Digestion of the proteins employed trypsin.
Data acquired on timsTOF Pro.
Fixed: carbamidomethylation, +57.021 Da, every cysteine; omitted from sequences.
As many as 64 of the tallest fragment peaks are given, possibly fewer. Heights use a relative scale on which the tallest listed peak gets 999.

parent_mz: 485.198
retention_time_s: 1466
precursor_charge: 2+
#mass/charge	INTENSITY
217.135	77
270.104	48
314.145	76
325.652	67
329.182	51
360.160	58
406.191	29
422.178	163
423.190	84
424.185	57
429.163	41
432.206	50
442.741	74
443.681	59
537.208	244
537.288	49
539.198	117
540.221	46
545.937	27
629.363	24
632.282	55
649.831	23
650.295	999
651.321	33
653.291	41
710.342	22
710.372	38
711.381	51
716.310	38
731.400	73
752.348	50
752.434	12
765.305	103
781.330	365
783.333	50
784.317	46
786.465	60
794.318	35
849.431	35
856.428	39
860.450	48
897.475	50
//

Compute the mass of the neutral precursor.
That works out to 968.381 Da: (m/z − 1.00728) × 2.

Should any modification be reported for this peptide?
No modification to report.

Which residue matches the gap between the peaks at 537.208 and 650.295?
Peak-to-peak difference 113.087; matches leucine or isoleucine (L/I), residue mass 113.084.

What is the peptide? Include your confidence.
GMMLDCSR (fairly confident, 90%)

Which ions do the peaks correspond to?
[(325.652, "y5^2+"), (360.160, "internal MLD"), (422.178, "y3"), (537.208, "y4"), (632.282, "y5-H2O"), (650.295, "y5"), (781.330, "y6")]

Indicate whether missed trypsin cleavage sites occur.
Missed cleavages: none.